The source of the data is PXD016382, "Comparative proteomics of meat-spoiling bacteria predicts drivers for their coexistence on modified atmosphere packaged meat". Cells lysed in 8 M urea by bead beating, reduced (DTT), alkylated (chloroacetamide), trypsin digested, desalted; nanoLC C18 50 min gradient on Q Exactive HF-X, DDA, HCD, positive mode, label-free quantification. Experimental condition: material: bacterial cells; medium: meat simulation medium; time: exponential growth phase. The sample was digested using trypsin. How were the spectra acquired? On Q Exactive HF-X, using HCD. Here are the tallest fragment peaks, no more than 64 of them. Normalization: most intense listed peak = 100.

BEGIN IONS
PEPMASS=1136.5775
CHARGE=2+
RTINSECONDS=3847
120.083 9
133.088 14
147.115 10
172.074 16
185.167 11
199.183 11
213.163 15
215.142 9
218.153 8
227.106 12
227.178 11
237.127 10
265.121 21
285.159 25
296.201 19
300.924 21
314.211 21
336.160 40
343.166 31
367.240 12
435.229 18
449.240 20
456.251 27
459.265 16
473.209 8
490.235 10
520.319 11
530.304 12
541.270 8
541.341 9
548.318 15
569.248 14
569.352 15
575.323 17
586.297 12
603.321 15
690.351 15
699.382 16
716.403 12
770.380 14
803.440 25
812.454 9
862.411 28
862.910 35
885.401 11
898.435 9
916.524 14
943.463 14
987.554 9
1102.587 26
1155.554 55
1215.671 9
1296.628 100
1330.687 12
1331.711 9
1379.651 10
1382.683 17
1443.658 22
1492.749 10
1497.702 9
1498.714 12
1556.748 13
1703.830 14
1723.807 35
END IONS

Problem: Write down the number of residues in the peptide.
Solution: 19 residues.

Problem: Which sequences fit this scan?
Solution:
  IIDNLFLM[Oxidation]PSNIDFEEFAK: high, 99%

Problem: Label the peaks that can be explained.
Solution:
120.08,immonium F
147.12,y1
199.18,a2
218.15,y2
227.18,b2
314.21,a3
343.17,int IDN
456.25,b4
490.24,int DNLF
699.38,b6-NH3
716.40,b6
770.38,y6
885.40,y7
1296.63,y11
1443.66,y12
1492.75,y13-CH4SO
1556.75,y13
1703.83,y14

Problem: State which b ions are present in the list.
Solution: b2, b4 and b6.